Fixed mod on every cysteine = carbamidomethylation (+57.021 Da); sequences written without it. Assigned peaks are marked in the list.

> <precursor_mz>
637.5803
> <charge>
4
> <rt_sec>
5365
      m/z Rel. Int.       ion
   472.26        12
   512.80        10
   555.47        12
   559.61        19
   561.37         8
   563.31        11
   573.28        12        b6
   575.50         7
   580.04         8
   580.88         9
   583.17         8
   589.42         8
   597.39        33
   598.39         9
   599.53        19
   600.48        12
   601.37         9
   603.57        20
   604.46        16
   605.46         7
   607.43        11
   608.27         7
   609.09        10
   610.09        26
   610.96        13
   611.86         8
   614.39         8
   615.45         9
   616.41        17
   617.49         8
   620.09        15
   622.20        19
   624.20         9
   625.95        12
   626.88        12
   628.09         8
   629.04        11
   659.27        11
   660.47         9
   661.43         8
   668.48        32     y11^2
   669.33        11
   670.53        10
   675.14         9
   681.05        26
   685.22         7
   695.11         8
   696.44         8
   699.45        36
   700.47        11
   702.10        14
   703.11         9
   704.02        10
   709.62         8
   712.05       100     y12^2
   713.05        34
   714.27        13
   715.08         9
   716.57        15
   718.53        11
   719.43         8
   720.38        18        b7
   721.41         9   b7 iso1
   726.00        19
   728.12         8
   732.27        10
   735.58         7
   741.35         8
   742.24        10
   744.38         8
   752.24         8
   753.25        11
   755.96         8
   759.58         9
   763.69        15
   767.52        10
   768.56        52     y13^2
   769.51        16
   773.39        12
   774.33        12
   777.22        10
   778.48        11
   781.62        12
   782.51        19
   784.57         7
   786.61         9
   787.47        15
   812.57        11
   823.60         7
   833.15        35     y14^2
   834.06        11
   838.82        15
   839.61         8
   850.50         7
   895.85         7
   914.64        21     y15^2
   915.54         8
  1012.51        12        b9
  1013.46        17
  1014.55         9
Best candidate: STAISLFYELSENDLNFIKQSK, firm, 99%
Molecular formula: C115H179N27O38; Precursor mass error: +0.7 ppm; Explained intensity: 21%; Protein: Elongation factor 2 (Eef2, P58252); Protein positions: 72-93; Organism: Mus musculus

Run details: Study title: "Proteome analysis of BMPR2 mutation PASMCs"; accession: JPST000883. The origin of the sample is Mus musculus. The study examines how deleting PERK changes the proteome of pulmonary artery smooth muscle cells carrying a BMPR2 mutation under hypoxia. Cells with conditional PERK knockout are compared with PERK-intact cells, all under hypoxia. Peptides were generated by digestion with trypsin. Recorded on Orbitrap Fusion ETD. MS2 resolution: low (0.5 m/z tolerance).